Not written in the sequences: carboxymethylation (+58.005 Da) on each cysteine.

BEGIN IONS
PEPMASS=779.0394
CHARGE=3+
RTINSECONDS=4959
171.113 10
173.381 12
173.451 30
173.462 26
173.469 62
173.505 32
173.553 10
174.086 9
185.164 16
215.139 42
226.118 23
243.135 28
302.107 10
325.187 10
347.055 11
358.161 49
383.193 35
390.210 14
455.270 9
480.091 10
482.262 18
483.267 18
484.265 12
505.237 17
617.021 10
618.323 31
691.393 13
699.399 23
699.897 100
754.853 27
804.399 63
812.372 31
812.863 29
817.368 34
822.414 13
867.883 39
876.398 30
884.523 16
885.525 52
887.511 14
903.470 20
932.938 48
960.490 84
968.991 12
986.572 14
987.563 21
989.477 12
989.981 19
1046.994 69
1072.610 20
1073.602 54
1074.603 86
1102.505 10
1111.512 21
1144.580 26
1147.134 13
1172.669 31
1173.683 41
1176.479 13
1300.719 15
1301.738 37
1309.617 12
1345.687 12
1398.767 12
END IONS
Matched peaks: 822.414 (y6); 1309.617 (y10); 754.853 (y12(2+) +AQ); 812.372 (y13(2+) +D); 876.398 (y14(2+) +Q); 932.938 (y15(2+) +L); 989.477 (y16(2+) +L); 1046.994 (y17(2+) +D); 1111.512 (y18(2+) +E); 243.135 (b2 +LE); 358.161 (b3 +D); 804.399 (y6-H2O); 867.883 (y14-NH3(2+)); 1102.505 (y18-H2O(2+)); 812.863 (b14-NH3(2+)); 215.139 (a2); 989.981 (y16(2+) iso1)
Ranked matches:
- LEDLLQDAQDEKDQLNEYR | confident
Chemical formula: C98H155N27O39
Calculated monoisotopic mass: 2334.0975 Da
Bond coverage: 9 of 18
Neutral mass: 2334.096 Da
Order not shown by the fragments: A8-Q9, D10-D13, Q14-R19

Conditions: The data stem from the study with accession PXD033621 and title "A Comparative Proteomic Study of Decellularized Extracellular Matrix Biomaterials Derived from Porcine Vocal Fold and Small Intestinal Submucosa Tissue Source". Derived from Sus scrofa. Sample conditions: material: vocal fold; treatment: native (not decellularized). Proteins were subjected to digestion with trypsin. Instrument | Orbitrap Fusion.